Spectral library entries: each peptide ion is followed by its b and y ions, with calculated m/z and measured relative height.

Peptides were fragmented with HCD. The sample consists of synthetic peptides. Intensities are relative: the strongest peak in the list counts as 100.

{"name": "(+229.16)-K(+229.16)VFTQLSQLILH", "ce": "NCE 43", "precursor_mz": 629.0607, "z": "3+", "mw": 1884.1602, "masses": [156.077,269.161,294.218,343.752,382.245,417.286,467.810,531.839,587.428,588.381,631.897,695.927,752.469,833.565,934.613,1062.671,1175.755,1262.787,1390.846], "heights": [100,20,4,6,1,9,15,63,6,39,42,26,3,3,3,4,2,3,1], "ion": ["y1","y2","b1++","b2++","y3","b3++","b4++","b5++","b1","b6++","b7++","b8++","b9++","b3","b4","b5","b6","b7","b8"]}

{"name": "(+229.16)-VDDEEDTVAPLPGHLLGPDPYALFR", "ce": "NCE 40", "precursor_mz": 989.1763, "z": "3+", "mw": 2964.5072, "masses": [175.119,322.187,329.239,435.271,444.266,506.309,559.292,688.335,766.425,817.378,932.405,978.504,1033.452,1035.526,1132.521,1148.610,1203.558,1261.694,1300.611,1413.695,1455.774,1552.827], "heights": [11,3,6,2,10,3,20,15,100,13,41,4,30,15,16,12,23,6,2,2,2,4], "ion": ["y1","y2","b1","y3","b2","y4","b3","b4","y6","b5","b6","y8","b7","y9","b8","y10","b9","y11","b10","b11","y13","y14"]}

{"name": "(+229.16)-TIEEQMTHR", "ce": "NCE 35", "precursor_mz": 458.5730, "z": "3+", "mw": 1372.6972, "masses": [156.593,175.119,207.116,272.637,312.178,331.218,336.666,401.187,413.226,444.302,544.266,573.345,672.325,702.387,801.367,830.446,930.410,961.486], "heights": [8,50,10,8,32,43,2,2,87,100,66,88,19,38,6,16,1,2], "ion": ["y2++","y1","y3++","y4++","y2","b1","y5++","y6++","y3","b2","y4","b3","y5","b4","y6","b5","y7","b6"]}